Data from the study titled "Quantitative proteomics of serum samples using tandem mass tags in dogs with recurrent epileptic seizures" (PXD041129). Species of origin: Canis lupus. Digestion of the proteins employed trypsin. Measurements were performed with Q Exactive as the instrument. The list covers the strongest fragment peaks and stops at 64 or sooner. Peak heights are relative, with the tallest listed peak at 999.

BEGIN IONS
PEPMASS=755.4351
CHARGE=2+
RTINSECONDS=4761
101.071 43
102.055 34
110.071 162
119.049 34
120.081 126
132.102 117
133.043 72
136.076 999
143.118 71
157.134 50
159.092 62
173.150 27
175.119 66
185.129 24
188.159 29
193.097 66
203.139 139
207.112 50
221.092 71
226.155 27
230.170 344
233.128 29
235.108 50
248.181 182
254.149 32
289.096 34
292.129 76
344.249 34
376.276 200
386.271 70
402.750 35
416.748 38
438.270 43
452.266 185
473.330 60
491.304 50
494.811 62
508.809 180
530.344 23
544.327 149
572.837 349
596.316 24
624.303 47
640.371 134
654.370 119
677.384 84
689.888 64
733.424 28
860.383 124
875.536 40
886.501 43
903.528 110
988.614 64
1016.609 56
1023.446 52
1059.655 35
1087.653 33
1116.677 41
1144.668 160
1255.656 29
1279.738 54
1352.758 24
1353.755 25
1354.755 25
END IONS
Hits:
- [TMT6plex]-RPYSVAIAGYAL: 99%
Chemical formula: C68[13C]4H113N16[15N]O18
Monoisotopic mass: 1508.8554 Da
Share of listed intensity explained: 62%
Bond coverage: 8 of 11
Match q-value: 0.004
From protein: Complement C3 (C3, A0A8C0NYP3)
Residues: 1235-1246
Taxon: Canis lupus
Neutral mass: 1508.856 Da
Cleavage: one end was not made by the enzyme
Residues whose order the peaks leave open: P2-S4, V5-A6
Peak identities:
immonium Y 136.076
b9++ 572.837
tag ion 230.170
b6++ 452.266
b7++ 508.809
b9 1144.668
b8++ 544.327
y2 203.139
b10++ 654.370
y1 132.102
b6 903.528
int(AGY) 292.129
int(GY) 221.092
b1 386.271
int(GY-CO) 193.097
b11++ 689.888
a7 988.614
b7 1016.609
int(YA) 235.108
int(YA-CO) 207.112
b6-NH3 886.501
a9 1116.677
a6 875.536
a8 1059.655
b8 1087.653
b4 733.424
y2-H2O 185.129